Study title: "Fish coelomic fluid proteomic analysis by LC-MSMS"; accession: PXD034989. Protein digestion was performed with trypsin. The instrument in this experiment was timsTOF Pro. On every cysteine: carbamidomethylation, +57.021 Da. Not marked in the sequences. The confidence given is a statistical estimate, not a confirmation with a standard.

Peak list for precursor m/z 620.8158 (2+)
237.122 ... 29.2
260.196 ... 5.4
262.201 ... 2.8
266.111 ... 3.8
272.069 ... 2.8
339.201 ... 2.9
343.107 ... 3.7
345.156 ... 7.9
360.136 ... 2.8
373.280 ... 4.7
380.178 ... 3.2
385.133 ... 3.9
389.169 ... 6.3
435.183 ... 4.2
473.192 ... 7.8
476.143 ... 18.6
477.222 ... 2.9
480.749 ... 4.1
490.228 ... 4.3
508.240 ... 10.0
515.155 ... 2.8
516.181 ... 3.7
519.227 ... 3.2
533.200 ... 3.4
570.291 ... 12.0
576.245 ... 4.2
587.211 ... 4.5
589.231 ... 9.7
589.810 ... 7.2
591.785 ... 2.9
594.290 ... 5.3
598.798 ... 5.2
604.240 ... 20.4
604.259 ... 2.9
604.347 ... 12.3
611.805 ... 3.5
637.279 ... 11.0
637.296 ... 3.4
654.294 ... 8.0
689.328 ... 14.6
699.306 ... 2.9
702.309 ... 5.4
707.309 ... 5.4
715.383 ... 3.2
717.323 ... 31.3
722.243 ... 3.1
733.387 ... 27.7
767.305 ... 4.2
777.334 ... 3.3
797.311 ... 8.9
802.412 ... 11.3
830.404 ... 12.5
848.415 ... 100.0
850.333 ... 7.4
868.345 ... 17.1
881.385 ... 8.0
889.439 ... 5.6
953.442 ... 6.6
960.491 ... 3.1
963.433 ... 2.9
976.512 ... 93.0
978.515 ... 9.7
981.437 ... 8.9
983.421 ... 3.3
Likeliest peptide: TYKDECALLK - confident
Elemental formula: C54H89N13O18S; Calculated monoisotopic mass: 1239.6169 Da; Error: +0.1 ppm; Explained intensity: 62%; Bonds covered: 8 of 9; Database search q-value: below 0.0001; Neutral mass: 1239.617 Da
Fragment ions:
237.122	a2
260.196	y2
345.156	CAL internal
373.280	y3
476.143	DECA internal
490.228	b4-H2O
508.240	b4
533.200	KDEC internal
570.291	y9++
604.347	y5
611.805	parent-H2O++
637.279	b5
715.383	y6-H2O
733.387	y6
797.311	b6
830.404	y7-H2O
848.415	y7
850.333	b7-H2O
868.345	b7
953.442	a8
976.512	y8
981.437	b8